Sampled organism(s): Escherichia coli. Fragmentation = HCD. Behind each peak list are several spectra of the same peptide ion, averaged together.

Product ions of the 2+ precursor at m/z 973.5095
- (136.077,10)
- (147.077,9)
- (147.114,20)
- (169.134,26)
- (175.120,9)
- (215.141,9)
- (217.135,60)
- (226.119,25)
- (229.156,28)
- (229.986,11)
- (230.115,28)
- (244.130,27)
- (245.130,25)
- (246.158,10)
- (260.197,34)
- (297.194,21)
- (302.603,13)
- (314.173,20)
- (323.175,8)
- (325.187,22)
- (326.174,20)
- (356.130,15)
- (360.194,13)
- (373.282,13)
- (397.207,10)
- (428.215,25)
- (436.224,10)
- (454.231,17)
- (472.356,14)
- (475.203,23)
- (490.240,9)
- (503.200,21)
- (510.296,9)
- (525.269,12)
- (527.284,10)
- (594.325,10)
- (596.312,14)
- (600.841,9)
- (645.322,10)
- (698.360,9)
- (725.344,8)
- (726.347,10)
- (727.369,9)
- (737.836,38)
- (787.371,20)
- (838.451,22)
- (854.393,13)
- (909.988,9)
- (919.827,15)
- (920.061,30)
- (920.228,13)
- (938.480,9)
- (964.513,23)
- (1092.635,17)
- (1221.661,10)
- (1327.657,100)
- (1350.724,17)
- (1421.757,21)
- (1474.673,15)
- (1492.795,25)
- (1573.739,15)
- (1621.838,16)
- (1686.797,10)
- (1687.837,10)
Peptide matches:
1) AGPVEAAEEKTEFDVILK - firm, 99%
Modified residues: none | Molecular formula: C87H140N20O30 | Cleavages seen: 11 of 17 | From protein: Large ribosomal subunit protein bL12 (rplL, P0A7K2) | Species: Escherichia coli | Order not shown by the fragments: A1-P3, K10-D14
Annotated peaks:
| m/z | ion |
|---|---|
| 737.836 | b14++ |
| 260.197 | y2 |
| 226.119 | b3 |
| 1492.795 | y13 |
| 325.187 | b4 |
| 297.194 | a4 |
| 1421.757 | y12 |
| 147.114 | y1 |
| 787.371 | b15++ |
| 326.174 | internal PVE |
| 1092.635 | y9 |
| 1350.724 | y11 |
| 454.231 | b5 |
| 1621.838 | y14 |
| 1474.673 | b14 |
| 1573.739 | b15 |
| 472.356 | y4 |
| 596.312 | b7 |
| 373.282 | y3 |
| 854.393 | b9 |
| 525.269 | b6 |
| 436.224 | b5-H2O |
| 1221.661 | y10 |
| 397.207 | internal PVEA |
| 725.344 | b8 |